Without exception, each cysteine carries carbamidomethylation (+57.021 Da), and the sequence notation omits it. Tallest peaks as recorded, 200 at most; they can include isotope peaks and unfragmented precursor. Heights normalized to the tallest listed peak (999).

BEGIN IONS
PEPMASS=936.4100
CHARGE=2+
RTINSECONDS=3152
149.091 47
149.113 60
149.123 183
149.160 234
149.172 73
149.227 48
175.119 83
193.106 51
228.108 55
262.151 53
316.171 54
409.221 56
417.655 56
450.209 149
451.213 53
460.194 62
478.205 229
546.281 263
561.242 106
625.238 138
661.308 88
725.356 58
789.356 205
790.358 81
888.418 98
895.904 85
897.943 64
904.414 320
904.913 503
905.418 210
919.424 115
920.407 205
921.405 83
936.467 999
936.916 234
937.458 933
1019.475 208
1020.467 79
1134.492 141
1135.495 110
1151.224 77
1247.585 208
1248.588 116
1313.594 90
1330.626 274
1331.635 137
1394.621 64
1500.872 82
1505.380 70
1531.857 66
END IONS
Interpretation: (-17.03)-QQTHM(+15.99)LDVMQDHFSR - 99%
Mods: cyclisation to pyroglutamate on the N-terminus and oxidation on M5; Molecular formula: C78H118N24O26S2; Calculated monoisotopic mass: 1870.8091 Da; Intensity explained: 53%; Cleavages seen: 11 of 14; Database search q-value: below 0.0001; From protein: Clusterin (CLU, P10909); Location: 168-182; Observed mass: 1870.805 Da; Order not shown by the fragments: Q1-H4
Matched peaks:
904.913 parent-CH4SO(2+) M+1
904.414 parent-CH4SO(2+)
1330.626 y11-CH4SO
546.281 y4
478.205 b4
905.418 parent-CH4SO(2+) M+2
1247.585 y10
1019.475 y8
789.356 y6
920.407 y7
450.209 a4
1134.492 y9
625.238 b5
1331.635 y11-CH4SO M+1
1248.588 y10 M+1
1135.495 y9 M+1
561.242 b5-CH4SO
888.418 b8-CH4SO
661.308 y5
921.405 y7 M+1
175.119 y1
790.358 y6 M+1
1394.621 y11
460.194 b4-H2O
409.221 y3
262.151 y2
451.213 a4 M+1

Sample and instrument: The sample is from Homo sapiens. Conditions of this sample: material: retinal pigment epithelium, organelle-enriched fraction; clinical group: no AMD (Minnesota Grading System stage 1). The protease used was trypsin. MS used: Orbitrap Fusion Lumos.